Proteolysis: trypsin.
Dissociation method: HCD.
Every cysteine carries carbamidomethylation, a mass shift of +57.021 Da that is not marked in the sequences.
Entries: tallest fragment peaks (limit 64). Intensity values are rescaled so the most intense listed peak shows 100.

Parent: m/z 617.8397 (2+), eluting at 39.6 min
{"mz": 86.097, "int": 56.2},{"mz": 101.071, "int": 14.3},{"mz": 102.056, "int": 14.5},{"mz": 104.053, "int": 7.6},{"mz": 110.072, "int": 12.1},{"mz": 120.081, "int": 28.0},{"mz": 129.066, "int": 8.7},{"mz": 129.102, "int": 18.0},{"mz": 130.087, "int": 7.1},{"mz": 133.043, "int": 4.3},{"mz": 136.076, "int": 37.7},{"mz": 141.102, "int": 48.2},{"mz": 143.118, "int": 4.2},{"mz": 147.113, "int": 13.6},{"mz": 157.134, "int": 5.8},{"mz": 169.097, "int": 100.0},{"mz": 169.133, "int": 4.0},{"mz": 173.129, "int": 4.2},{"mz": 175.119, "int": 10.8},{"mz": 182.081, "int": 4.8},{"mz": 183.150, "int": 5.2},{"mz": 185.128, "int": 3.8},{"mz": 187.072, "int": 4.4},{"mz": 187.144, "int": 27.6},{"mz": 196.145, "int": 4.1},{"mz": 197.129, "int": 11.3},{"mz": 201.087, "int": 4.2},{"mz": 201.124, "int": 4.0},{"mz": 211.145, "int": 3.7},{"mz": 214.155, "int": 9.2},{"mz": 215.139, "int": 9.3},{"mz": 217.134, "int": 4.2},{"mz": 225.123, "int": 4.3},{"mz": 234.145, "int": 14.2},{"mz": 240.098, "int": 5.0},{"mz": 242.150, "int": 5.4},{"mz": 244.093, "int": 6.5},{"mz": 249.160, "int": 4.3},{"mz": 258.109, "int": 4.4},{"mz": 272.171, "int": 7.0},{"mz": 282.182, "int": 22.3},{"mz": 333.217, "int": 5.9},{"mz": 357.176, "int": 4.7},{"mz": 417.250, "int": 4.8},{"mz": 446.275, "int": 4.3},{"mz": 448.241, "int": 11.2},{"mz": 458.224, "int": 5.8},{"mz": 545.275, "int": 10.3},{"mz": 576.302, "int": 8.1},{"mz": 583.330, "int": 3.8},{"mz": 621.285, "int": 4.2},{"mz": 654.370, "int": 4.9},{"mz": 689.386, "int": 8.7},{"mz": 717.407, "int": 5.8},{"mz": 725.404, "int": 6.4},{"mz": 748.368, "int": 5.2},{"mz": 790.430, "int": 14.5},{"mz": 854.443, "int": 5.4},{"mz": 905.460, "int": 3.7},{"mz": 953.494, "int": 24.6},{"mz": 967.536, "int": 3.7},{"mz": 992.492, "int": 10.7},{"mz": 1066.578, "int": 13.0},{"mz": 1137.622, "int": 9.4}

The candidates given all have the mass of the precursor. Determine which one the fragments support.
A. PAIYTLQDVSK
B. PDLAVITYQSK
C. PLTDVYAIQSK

Which one? A, PAIYTLQDVSK.

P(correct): 0.99
Fragment ions: 86.097 [imm(L/I)]; 101.071 [imm(Q)]; 129.102 [y1-H2O]; 130.087 [y1-NH3]; 136.076 [imm(Y)]; 141.102 [a2]; 147.113 [y1]; 157.134 [AI-CO internal]; 169.097 [b2]; 185.128 [AI internal]; 187.144 [TL-CO internal]; 197.129 [TL-H2O internal]; 214.155 [LQ-CO internal]; 215.139 [TL internal]; 234.145 [y2]; 242.150 [LQ internal]; 244.093 [QD internal]; 282.182 [b3]; 333.217 [y3]; 357.176 [LQD internal]; 448.241 [y4]; 458.224 [TLQD internal]; 576.302 [y5]; 689.386 [y6]; 790.430 [y7]; 953.494 [y8]; 1066.578 [y9]; 1137.622 [y10]